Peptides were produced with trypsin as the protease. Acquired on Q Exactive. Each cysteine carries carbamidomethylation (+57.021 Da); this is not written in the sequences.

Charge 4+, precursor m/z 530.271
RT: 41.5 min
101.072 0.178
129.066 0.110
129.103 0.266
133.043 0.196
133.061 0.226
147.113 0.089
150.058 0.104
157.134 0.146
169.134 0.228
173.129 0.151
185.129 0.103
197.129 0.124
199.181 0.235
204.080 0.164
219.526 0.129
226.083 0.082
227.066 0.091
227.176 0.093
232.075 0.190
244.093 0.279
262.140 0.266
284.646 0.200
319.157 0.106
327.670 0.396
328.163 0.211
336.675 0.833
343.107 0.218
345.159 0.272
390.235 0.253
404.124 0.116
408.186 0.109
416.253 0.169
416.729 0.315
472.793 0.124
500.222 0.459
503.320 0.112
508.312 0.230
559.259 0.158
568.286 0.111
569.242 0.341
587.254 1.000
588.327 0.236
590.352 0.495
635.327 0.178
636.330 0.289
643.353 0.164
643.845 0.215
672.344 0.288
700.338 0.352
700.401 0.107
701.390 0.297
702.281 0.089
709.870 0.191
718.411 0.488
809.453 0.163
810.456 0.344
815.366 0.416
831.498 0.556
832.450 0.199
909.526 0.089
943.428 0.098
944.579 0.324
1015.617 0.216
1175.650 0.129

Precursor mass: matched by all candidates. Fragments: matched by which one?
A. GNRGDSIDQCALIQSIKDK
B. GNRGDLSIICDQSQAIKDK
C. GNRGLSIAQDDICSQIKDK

Choice A (GNRGDSIDQCALIQSIKDK).

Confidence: high
Fragment annotation: 587.254: b(6), 831.498: y(7), 590.352: y(5), 718.411: y(6), 500.222: b(5), 815.366: b(8), 700.338: b(7), 569.242: b(6)-18, 944.579: y(8), 701.390: y(6)-17, 672.344: a(7), 244.093: int DQ, 345.159: int CAL, 262.140: y(2), 129.103: y(1)-18, 390.235: y(3), 588.327: y(10)(2+), 199.181: int LI-28, 508.312: y(9)(2+), 1015.617: y(9), 643.845: y(11)-17(2+), 133.043: imm. C(cam), 709.870: y(12)(2+), 232.075: int CA, 101.072: imm. Q, 416.253: y(7)(2+), 204.080: int CA-28, 643.353: y(11)-18(2+), 559.259: a(6), 157.134: int AL-28, 1175.650: y(10), 472.793: y(8)(2+), 404.124: int DQC, 503.320: y(4), 408.186: b(8)(2+), 700.401: y(6)-18, 185.129: int AL, 943.428: b(9), 227.176: int LI, 147.113: y(1)